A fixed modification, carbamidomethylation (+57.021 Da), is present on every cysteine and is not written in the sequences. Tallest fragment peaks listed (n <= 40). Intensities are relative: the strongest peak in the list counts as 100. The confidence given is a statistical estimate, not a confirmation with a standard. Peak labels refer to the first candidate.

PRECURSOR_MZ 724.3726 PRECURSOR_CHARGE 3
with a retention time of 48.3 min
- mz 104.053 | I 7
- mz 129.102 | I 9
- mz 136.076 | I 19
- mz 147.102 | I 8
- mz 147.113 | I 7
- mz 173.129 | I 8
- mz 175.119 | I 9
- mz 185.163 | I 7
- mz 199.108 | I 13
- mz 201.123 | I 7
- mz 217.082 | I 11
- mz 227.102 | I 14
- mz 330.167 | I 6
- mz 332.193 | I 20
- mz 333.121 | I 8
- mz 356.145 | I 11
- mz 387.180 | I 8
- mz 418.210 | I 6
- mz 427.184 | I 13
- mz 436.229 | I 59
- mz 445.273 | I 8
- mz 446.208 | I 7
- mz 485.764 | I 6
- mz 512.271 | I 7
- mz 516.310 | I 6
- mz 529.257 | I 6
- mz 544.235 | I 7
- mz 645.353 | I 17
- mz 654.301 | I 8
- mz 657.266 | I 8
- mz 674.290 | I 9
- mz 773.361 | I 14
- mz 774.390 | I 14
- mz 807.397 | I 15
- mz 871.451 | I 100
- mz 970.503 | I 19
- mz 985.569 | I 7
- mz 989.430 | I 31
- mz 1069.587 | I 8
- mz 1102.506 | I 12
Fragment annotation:
147.113  y1 +K
332.193  y3 +NA
445.273  y4 +L
516.310  y5 +A
645.353  y6 +E
774.390  y7 +E
871.451  y8 +P
436.229  y8 2+
970.503  y9 +V
485.764  y9 2+
1069.587  y10 +V
333.121  b3 +MSN
446.208  b4 +I
674.290  b6 +NN
773.361  b7 +V
989.430  b9 +TD
1102.506  b10 +I
129.102  y1-H2O
201.123  y2-NH3
657.266  b6-NH3
418.210  a4
199.108  internal PE-CO
217.082  internal TD
227.102  internal PE
330.167  internal TDI
356.145  internal PEE
427.184  internal PEEA
104.053  imm(M)
ID: MSNINNVTDIVVPEEALNAK (prob. 0.99)
Calculated mass: 2170.0940 Da
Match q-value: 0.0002
Precursor neutral mass: 2170.096 Da
Residues the ladder does not order: M1-N3, T8-D9, N18-A19

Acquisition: Proteolysis: trypsin. Instrument used: Q Exactive HF. Fragmentation used: HCD.